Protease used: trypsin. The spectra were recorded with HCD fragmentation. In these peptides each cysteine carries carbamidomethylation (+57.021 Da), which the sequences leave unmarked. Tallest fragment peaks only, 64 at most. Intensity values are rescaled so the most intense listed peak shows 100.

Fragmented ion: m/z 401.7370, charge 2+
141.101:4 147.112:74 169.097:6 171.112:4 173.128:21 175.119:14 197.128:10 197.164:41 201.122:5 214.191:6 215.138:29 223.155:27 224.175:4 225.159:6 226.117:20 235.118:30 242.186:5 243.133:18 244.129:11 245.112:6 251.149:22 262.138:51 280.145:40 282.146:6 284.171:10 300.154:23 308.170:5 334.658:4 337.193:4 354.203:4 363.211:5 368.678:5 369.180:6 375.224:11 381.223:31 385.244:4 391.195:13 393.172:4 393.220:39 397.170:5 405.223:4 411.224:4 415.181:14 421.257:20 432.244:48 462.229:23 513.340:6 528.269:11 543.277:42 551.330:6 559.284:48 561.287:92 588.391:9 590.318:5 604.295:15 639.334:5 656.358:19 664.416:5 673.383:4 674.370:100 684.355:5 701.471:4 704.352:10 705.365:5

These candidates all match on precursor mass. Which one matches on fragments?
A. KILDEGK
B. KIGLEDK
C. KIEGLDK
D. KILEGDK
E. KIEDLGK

(C)

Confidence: 0.99
Assignments: y6 at 674.37, y5 at 561.29, y1 at 147.11, y2 at 262.14, y4 at 432.24, y5-H2O at 543.28, prec-NH3^2 at 393.22, int IE-CO at 215.14, int IEG at 300.15, b6 at 656.36, int IE at 243.13, int EGLD at 415.18, y3 at 375.22, y2-H2O at 244.13, a2 at 214.19, b2-NH3 at 225.16, int IEG-H2O at 282.15, y2-NH3 at 245.11, b6-NH3 at 639.33, b2 at 242.19, b4-NH3 at 411.22, b2-H2O at 224.18, b3-NH3 at 354.20, int GL at 171.11